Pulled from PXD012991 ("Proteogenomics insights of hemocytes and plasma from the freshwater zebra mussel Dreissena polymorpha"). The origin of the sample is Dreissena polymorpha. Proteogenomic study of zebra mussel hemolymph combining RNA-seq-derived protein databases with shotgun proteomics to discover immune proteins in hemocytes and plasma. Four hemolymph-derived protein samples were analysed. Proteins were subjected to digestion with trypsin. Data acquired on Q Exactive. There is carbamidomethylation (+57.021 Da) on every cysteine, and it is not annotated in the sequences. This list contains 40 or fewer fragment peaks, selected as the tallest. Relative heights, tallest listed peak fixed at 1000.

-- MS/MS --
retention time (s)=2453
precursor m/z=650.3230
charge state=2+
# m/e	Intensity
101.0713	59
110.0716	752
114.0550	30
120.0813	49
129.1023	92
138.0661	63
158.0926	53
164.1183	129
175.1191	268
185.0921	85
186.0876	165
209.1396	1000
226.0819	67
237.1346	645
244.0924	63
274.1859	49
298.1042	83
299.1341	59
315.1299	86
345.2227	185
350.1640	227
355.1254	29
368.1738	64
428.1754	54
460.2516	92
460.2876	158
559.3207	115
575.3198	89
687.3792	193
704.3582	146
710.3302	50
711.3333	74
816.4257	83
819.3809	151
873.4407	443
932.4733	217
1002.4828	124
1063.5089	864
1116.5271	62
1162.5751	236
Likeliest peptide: HVMIDEDLTAR (99%)
Molecular formula: C54H90N16O19S | Monoisotopic mass: 1298.6289 Da | Error: +2.0 ppm | Intensity explained: 65% | Bonds covered: 8 of 10 | Protein match: Protein kinase domain-containing protein (DPMN_108067, A0A9D4K8C6) | Protein positions: 321-331 | Taxon: Dreissena polymorpha
Explained peaks:
110.0716 immonium H
158.0926 y(1)-NH3
175.1191 y(1)
209.1396 a(2)
237.1346 b(2)
350.1640 b(3)-H2O
368.1738 b(3)
460.2876 y(4)
575.3198 y(5)
704.3582 y(6)
819.3809 y(7)
932.4733 y(8)
1063.5089 y(9)
1162.5751 y(10)